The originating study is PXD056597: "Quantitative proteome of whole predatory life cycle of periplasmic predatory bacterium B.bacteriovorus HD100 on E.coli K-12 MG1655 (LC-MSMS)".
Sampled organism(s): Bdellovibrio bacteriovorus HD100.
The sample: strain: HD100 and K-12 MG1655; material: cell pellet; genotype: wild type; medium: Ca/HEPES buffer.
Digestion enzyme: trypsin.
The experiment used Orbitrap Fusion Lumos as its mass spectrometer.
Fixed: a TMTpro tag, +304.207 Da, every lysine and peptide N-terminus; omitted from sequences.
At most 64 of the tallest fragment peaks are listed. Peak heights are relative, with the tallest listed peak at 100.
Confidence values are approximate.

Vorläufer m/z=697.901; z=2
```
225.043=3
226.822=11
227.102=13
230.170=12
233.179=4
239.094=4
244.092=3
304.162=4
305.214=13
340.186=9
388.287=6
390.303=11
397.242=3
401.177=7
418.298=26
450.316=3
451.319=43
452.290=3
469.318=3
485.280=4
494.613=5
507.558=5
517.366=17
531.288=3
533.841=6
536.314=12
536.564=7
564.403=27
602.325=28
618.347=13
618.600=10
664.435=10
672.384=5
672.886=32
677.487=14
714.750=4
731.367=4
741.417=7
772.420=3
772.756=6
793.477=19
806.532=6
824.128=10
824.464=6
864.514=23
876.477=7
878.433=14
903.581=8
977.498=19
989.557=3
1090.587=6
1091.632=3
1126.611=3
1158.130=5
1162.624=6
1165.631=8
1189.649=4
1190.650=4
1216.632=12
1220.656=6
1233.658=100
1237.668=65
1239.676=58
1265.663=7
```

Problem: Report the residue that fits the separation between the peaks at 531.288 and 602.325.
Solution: The residue mass of alanine (A) is 71.037, which matches the gap of 71.037.

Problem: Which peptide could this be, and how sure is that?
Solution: LVFEALNER
Estimated probability: 99%

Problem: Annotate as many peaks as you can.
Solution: 304.162: y2; 531.288: y4; 602.325: y5; 731.367: y6; 878.433: y7; 977.498: y8; 418.298: b1; 517.366: b2; 664.435: b3; 793.477: b4; 864.514: b5; 1091.632: b7; 401.177: y3-NH3; 390.303: a1; 305.214: cleaved tag

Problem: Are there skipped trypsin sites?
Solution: Zero missed sites.

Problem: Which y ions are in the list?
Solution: y2, y4, y5, y6, y7 and y8.